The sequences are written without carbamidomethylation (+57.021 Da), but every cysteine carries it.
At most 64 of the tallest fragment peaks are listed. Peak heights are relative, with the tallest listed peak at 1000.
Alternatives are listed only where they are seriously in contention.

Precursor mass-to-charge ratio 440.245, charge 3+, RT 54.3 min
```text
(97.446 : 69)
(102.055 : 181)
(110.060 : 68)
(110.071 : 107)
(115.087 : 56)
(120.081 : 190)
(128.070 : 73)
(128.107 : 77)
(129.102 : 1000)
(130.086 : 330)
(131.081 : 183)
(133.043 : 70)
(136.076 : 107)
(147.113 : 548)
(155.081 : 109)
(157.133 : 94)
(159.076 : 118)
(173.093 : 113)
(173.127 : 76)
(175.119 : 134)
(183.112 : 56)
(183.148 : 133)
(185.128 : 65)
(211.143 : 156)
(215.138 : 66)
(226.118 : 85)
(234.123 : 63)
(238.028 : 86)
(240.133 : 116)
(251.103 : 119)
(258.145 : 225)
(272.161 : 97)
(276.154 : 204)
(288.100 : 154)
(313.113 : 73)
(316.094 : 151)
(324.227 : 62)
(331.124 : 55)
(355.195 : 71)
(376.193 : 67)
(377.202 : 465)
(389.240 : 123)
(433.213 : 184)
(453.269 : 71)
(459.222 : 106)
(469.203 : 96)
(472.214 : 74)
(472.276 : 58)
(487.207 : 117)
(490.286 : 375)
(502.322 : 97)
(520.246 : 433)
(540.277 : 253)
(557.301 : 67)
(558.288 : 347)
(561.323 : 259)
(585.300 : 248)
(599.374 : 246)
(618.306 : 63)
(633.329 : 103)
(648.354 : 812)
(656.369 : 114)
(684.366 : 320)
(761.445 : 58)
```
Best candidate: VKGDGTISAITEK
Probability: 99%
Mods: none
Cleavages seen: 7 of 12
Protein match: Sodium- and chloride-dependent GABA transporter 3 (Slc6a11, P31650)
Neutral mass: 1317.713 Da
Residues whose order the peaks leave open: V1-T6
Labelled peaks: 102.055 -> imm E | 129.102 -> y(1)-H2O | 130.086 -> y(1)-NH3 | 147.113 -> y(1) | 211.143 -> b(2)-NH3 | 258.145 -> y(2)-H2O | 272.161 -> y(5)-H2O 2+ | 276.154 -> y(2) | 331.124 -> internal GDGT | 377.202 -> y(3) | 472.276 -> y(4)-H2O | 490.286 -> y(4) | 540.277 -> b(6)-H2O | 558.288 -> b(6) | 561.323 -> y(5) | 648.354 -> y(6) | 761.445 -> y(7)

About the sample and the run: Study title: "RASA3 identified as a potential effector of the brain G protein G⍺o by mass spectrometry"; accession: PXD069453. The analysed material came from Mus musculus. Protein cleavage by trypsin. Acquisition details: instrument Q Exactive Plus, fragmentation HCD.